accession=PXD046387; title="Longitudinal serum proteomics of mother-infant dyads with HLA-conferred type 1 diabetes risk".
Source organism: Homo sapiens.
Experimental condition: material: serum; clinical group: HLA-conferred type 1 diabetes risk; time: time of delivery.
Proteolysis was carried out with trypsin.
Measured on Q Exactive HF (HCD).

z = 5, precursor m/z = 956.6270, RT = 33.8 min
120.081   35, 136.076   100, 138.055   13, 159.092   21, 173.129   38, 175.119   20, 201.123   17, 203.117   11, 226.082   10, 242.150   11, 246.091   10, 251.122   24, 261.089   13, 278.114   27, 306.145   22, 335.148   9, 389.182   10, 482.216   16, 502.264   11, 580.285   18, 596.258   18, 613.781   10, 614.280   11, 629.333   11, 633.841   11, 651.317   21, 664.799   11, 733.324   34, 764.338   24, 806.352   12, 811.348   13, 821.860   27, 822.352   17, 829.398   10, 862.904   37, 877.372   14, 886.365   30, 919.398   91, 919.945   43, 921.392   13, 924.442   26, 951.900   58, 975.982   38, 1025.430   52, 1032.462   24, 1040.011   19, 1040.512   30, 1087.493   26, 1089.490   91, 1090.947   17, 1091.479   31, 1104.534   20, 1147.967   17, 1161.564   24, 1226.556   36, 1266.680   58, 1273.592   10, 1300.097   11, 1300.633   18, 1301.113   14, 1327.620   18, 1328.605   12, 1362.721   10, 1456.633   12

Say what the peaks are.
y1 175.119, y2 335.148, y3 482.216, y4 596.258, y5 733.324, y7 919.398, y8 1032.462, y9 1089.490, y10 1226.556, y10++ 613.781, y11 1327.620, y12 1456.633, y13++ 764.338, y14++ 821.860, y15++ 886.365, y16++ 951.900, y17++ 1025.430, y18++ 1090.947, y19++ 1147.967, b2 201.123, b5 580.285, b6 651.317, b7 811.348, b8 924.442, b9 1087.493, b10 1273.592, b13++ 806.352, b14++ 862.904, b16++ 975.982, b17++ 1040.011, b18++ 1104.534, b19++ 1161.564, b21++ 1300.097, y15-H2O++ 877.372, a2 173.129, int(LQ) 242.150, int(NM) 246.091, int(ME) 261.089, int(NY) 278.114, immonium F 120.081, immonium Y 136.076, immonium W 159.092, y10++ isotope 614.280, b17++ isotope 1040.512

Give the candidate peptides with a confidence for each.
{"TVNQHAC[+57.0215]LYWNSHLLLQENYNMFMEDAETHGIGEHNFC[+57.0215]R": "99%"}

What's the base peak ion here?
m/z 136.076, ion immonium Y, the immonium ion of tyrosine.

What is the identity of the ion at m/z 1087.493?
What appears at m/z 1087.493 is b9, namely the first 9 residues (TVNQHACLY), charge 1+.

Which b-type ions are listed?
b2, b5, b6, b7, b8, b9, b10, b13, b14, b16, b17, b18, b19 and b21.